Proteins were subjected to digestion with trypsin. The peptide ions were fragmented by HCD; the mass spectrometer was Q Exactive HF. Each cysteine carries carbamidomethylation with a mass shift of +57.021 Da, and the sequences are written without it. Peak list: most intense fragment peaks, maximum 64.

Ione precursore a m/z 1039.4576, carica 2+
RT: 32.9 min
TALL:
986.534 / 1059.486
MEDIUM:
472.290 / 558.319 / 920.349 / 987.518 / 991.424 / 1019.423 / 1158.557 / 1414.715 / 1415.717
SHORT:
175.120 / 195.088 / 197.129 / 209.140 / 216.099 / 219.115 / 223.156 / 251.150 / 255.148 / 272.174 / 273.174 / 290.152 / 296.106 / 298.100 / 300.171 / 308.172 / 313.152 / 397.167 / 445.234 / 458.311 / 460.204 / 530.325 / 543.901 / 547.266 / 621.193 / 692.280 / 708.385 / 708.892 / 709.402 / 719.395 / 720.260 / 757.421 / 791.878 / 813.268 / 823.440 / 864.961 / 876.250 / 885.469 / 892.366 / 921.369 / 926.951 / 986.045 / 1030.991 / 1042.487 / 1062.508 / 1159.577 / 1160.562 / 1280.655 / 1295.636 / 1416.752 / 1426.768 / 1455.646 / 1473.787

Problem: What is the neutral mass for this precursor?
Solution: 2076.901 Da, found by subtracting 1.00728 from the m/z and multiplying the difference by 2.

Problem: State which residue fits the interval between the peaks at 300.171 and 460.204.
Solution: The residue matching the gap of 160.033 is cysteine (C) with carbamidomethylation, residue mass 160.031.

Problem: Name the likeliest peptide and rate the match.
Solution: WLCYCHVPQSCDSLPR
Certainty: secure, 99%

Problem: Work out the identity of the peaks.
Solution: {"y1": 175.120, "int(VP)": 197.129, "int(QS)": 216.099, "y2-NH3": 255.148, "y2": 272.174, "b2": 300.171, "int(PQS)": 313.152, "int(CHV)": 397.167, "b3": 460.204, "y4": 472.290, "int(CYCH)": 621.193, "a6": 892.366, "b6": 920.349, "a7": 991.424, "b7": 1019.423, "y9": 1059.486, "y10": 1158.557, "y11": 1295.636, "y12": 1455.646}

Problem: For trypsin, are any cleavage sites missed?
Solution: None were missed.